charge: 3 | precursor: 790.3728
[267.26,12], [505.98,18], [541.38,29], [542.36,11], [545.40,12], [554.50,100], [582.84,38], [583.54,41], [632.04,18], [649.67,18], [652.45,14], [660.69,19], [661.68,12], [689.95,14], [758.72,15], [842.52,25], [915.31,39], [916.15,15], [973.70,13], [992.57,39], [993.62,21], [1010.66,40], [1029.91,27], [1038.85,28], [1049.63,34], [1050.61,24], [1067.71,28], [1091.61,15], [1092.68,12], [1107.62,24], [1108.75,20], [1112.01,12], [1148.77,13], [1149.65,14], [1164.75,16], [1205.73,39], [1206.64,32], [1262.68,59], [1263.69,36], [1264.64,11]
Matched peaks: 541.38 -> y(5); 1010.66 -> y(9); 505.98 -> y(9)^2; 1107.62 -> y(10); 554.50 -> y(10)^2; 1049.63 -> b(8); 1148.77 -> b(9); 1262.68 -> b(10); 632.04 -> b(10)^2; 915.31 -> b(15)^2; 1112.01 -> b(19)^2; 992.57 -> y(9)-18; 545.40 -> y(10)-18^2; 542.36 -> y(5)+i; 993.62 -> y(9)-18+i; 1050.61 -> b(8)+i; 1108.75 -> y(10)+i; 1263.69 -> b(10)+i
Call: [Carbamidomethyl]-FFEARPEDVNPPKEDYGSSK
Posterior probability: 0.20
Other possibilities: FFEARPED[Carbamidomethyl]VNPPKEDYGSSK (confidence 0.05); FFEARPE[Carbamidomethyl]DVNPPKEDYGSSK (confidence 0.05)
Measured neutral mass: 2368.097 Da

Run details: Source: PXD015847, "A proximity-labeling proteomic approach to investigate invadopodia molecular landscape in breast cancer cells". Species of origin: Homo sapiens. The sample: strain: MDA-MB-231; material: cells; extract: avidin pulldown of biotinylated proteins. The digest was prepared with trypsin. For these measurements the instrument was LTQ Orbitrap Velos. Fragment tolerance: 0.5 m/z.